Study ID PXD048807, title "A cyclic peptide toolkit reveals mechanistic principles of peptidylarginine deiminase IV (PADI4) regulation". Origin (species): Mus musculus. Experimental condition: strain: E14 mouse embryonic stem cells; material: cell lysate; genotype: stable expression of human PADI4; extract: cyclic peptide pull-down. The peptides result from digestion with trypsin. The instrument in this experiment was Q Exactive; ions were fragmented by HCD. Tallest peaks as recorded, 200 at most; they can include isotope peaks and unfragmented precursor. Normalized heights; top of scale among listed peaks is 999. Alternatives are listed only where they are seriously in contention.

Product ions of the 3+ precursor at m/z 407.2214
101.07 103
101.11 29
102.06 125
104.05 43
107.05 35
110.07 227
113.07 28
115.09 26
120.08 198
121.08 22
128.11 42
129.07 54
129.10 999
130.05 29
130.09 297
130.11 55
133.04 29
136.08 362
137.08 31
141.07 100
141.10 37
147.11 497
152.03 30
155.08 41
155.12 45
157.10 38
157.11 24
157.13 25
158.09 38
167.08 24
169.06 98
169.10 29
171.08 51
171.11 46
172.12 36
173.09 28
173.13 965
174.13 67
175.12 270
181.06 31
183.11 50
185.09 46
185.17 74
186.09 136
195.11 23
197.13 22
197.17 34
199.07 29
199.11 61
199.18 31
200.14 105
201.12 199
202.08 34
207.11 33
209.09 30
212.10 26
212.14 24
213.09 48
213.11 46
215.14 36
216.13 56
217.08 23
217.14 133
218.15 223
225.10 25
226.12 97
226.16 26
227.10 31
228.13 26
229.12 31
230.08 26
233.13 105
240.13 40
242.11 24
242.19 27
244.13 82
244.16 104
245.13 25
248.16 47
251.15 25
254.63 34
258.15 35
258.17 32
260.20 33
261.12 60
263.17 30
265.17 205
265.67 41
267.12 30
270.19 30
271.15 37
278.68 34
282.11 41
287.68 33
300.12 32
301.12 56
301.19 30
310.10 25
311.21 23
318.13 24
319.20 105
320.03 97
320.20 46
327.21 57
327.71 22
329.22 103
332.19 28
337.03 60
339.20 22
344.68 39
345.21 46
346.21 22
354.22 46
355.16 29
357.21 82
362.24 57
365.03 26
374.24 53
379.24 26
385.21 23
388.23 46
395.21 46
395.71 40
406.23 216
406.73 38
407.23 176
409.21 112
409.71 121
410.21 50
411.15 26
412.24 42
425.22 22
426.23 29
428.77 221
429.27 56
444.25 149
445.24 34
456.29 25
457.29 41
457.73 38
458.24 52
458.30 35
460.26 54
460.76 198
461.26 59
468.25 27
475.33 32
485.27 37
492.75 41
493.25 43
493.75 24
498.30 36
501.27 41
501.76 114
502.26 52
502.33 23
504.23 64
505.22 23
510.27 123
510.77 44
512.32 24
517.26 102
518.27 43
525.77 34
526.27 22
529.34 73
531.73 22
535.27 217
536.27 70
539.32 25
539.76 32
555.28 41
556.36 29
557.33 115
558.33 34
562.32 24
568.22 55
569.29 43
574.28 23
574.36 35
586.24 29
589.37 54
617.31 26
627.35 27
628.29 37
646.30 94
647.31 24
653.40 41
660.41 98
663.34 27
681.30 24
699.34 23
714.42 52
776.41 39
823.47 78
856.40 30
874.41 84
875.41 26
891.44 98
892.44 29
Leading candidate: SLKDLQESTAK
Estimated probability: 99%
Modifications: none
Molecular formula: C51H90N14O20
Calculated monoisotopic mass: 1218.6456 Da
Share of listed intensity explained: 41%
Bond coverage: 8 of 10
Neutral mass: 1218.642 Da
Residues whose order the peaks leave open: S1-L2, E7-S8
Interpreted peaks:
101.07: immonium Q
101.11: immonium K
102.06: immonium E
129.10: y1-H2O
130.09: y1-NH3
130.11: y1-H2O M+1
147.11: y1
173.13: a2
174.13: a2 M+1
183.11: b2-H2O
200.14: y2-H2O
201.12: b2
218.15: y2
300.12: EST-H2O internal
301.19: y3-H2O
311.21: b3-H2O
318.13: EST internal
319.20: y3
320.20: y3 M+1
329.22: b3
357.21: LKD internal
426.23: b4-H2O
444.25: b4
492.75: b9-H2O^2
493.25: b9-NH3^2
493.75: b9-NH3^2 M+1
501.27: y9-H2O^2
501.76: b9^2
502.26: b9^2 M+1
510.27: y9^2
510.77: y9^2 M+1
517.26: y5-H2O
535.27: y5
536.27: y5 M+1
539.32: b5-H2O
557.33: b5
558.33: b5 M+1
646.30: y6-NH3
647.31: y6-NH3 M+1
663.34: y6
776.41: y7
874.41: y8-NH3
875.41: y8-NH3 M+1
891.44: y8
892.44: y8 M+1